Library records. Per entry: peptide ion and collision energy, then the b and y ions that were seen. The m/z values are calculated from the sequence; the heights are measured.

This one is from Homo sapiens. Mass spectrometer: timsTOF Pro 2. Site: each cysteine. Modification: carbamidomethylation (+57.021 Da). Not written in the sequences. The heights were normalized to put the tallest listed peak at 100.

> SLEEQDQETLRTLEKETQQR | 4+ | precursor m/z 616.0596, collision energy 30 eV
330.166 100.0 "b3"
459.736 81.2 "y7++"
661.326 77.1 "y5"
701.394 43.8 "y11++"
789.421 47.9 "y6"
816.439 89.6 "y13++"
1002.011 20.8 "y16++"
1066.533 20.8 "y17++"

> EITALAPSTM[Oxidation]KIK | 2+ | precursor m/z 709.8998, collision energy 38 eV
243.134 32.5 "b2"
344.182 22.2 "b3"
388.292 19.7 "y3"
415.219 29.1 "b4"
528.303 20.2 "b5"
535.327 5.4 "y4"
599.340 4.9 "b6"
636.375 11.3 "y5"
696.393 4.9 "b7"
723.407 24.1 "y6"
820.460 100.0 "y7"
891.497 31.0 "y8"
1004.581 14.8 "y9"
1075.618 26.1 "y10"
1176.666 11.3 "y11"

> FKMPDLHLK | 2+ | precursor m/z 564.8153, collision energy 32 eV
276.171 63.8 "b2"
397.256 30.4 "y3"
407.211 98.5 "b3"
510.340 60.2 "y4"
625.367 18.8 "y5"
722.420 100.0 "y6"
732.375 35.5 "b6"
853.460 18.1 "y7"
869.434 38.4 "b7"
981.555 31.9 "y8"

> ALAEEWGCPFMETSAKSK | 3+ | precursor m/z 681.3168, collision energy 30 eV
256.166 80.9 "b3"
385.208 43.8 "b4"
563.284 51.7 "y10++"
750.399 100.0 "y7"
829.371 12.4 "y14++"
893.892 12.4 "y15++"
929.411 51.7 "y16++"

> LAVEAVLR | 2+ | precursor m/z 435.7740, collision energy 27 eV
288.203 10.7 "y2"
387.271 25.4 "y3"
413.239 2.8 "b4"
458.309 100.0 "y4"
484.277 6.8 "b5"
587.351 43.2 "y5"
686.420 55.7 "y6"
757.457 12.7 "y7"

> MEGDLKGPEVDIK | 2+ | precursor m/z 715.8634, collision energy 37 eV
261.090 17.9 "b2"
546.223 100.0 "b5"
757.409 83.6 "y7"
885.504 46.3 "y8"
1170.636 32.8 "y11"
1171.530 16.4 "b11"
1284.614 31.3 "b12"

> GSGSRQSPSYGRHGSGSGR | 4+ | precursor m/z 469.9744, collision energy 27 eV
319.172 9.0 "y3"
329.157 54.2 "y7++"
330.657 29.9 "b7++"
376.194 28.5 "y4"
435.718 100.0 "y9++"
445.215 24.3 "b5"
463.226 18.1 "y5"
517.250 20.1 "y10++"
520.247 20.1 "y6"
560.766 54.2 "y11++"
573.274 39.6 "b6"
609.292 6.9 "y12++"
610.792 20.1 "b12++"
657.306 16.0 "y7"
660.306 6.9 "b7"
757.359 56.2 "b8"

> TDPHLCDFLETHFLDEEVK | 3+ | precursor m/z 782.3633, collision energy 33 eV
246.181 30.9 "y2"
375.224 76.5 "y3"
451.194 41.2 "b4"
504.266 39.7 "y4"
508.756 33.8 "y8++"
550.247 57.4 "b9++"
559.280 91.2 "y9++"
564.278 100.0 "b5"
680.343 63.2 "y11++"
724.308 70.6 "b6"
732.377 72.1 "y6"
753.877 66.2 "y12++"
807.356 16.2 "b13++"
839.335 16.2 "b7"
879.446 67.6 "y7"
891.406 16.2 "y14++"
921.412 41.2 "b15++"
947.948 35.3 "y15++"
985.933 14.7 "b16++"
986.404 35.3 "b8"
1016.478 70.6 "y16++"
1016.505 19.1 "y8"
1050.454 32.3 "b17++"
1065.004 36.8 "y17++"
1099.488 36.8 "b9"
1099.989 70.6 "b18++"
1228.530 35.3 "b10"

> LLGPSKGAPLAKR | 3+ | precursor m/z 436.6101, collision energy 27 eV
175.119 16.6 "y1"
303.214 56.1 "y2"
374.251 25.2 "y3"
411.248 44.6 "b9++"
420.774 73.4 "y8++"
487.335 48.9 "y4"
512.817 43.9 "y10++"
541.327 100.0 "y11++"
567.356 34.5 "b12++"
584.388 95.7 "y5"
597.870 38.1 "y12++"
655.425 38.8 "y6"
712.446 92.8 "y7"
840.541 31.7 "y8"
927.573 51.1 "y9"

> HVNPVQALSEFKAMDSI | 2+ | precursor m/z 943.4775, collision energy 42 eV
334.161 35.9 "y3"
351.178 65.6 "b3"
448.230 70.3 "b4"
465.201 18.8 "y4"
536.238 39.1 "y5"
547.299 90.6 "b5"
664.333 100.0 "y6"
675.357 37.5 "b6"
746.394 42.2 "b7"
811.402 35.9 "y7"
859.478 15.6 "b8"
940.444 34.4 "y8"
1027.476 31.2 "y9"
1075.553 17.2 "b10"
1211.598 59.4 "y11"
1222.621 53.1 "b11"
1339.656 31.2 "y12"
1350.716 40.6 "b12"
1421.754 17.2 "b13"
1535.777 42.2 "y14"
1649.820 21.9 "y15"

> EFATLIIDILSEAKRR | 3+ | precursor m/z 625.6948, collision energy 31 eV
277.118 25.0 "b2"
348.155 49.0 "b3"
373.717 27.9 "y6++"
430.259 79.8 "y7++"
486.801 26.0 "y8++"
530.352 46.1 "y4"
544.315 100.0 "y9++"
600.857 14.4 "y10++"
657.399 54.8 "y11++"
659.395 50.0 "y5"
713.941 42.3 "y12++"
764.464 87.5 "y13++"
799.983 97.1 "y14++"
972.595 22.1 "y8"

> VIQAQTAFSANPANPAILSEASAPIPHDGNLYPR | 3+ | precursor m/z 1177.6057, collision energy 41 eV
272.172 66.7 "y2"
341.218 47.4 "b3"
412.255 78.2 "b4"
435.235 56.4 "y3"
540.314 52.6 "b5"
641.362 12.8 "b6"
675.352 14.1 "y12++"
712.399 29.5 "b7"
718.868 100.0 "y13++"
859.467 12.8 "b8"
918.966 34.6 "y17++"
946.499 71.8 "b9"
1017.536 15.4 "b10"
1059.553 32.1 "y20++"
1116.574 51.3 "y21++"
1131.579 29.5 "b11"
1200.619 75.6 "y23++"
1228.632 29.5 "b12"
1257.640 66.7 "y24++"
1278.659 15.4 "y11"
1293.159 14.1 "y25++"
1336.675 34.6 "y26++"
1410.209 55.1 "y27++"
1413.712 14.1 "b14"
1445.728 29.5 "y28++"
1496.252 34.6 "y29++"
1560.281 33.3 "y30++"
1595.799 57.7 "y31++"

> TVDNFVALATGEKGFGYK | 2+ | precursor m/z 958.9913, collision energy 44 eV
310.176 34.2 "y2"
316.150 65.8 "b3"
367.198 14.5 "y3"
430.193 75.0 "b4"
571.287 29.0 "y5"
577.262 100.0 "b5"
676.330 71.0 "b6"
699.382 27.6 "y6"
747.367 30.3 "b7"
828.425 29.0 "y7"
860.451 27.6 "b8"
885.446 26.3 "y8"
931.488 97.4 "b9"
986.494 56.6 "y9"
1032.536 15.8 "b10"
1057.531 72.4 "y10"
1170.615 43.4 "y11"
1241.652 38.2 "y12"
1340.721 59.2 "y13"

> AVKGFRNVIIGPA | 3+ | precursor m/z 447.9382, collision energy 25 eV
356.229 13.4 "b4"
387.224 100.0 "b7++"
436.759 59.8 "b8++"
493.301 29.3 "b9++"
493.793 75.6 "y9++"
503.298 52.4 "b5"
549.843 29.3 "b10++"
578.353 30.5 "b11++"
659.399 26.8 "b6"
773.442 69.5 "b7"
872.510 29.3 "b8"
985.594 63.4 "b9"
986.578 12.2 "y9"
1043.600 13.4 "y10"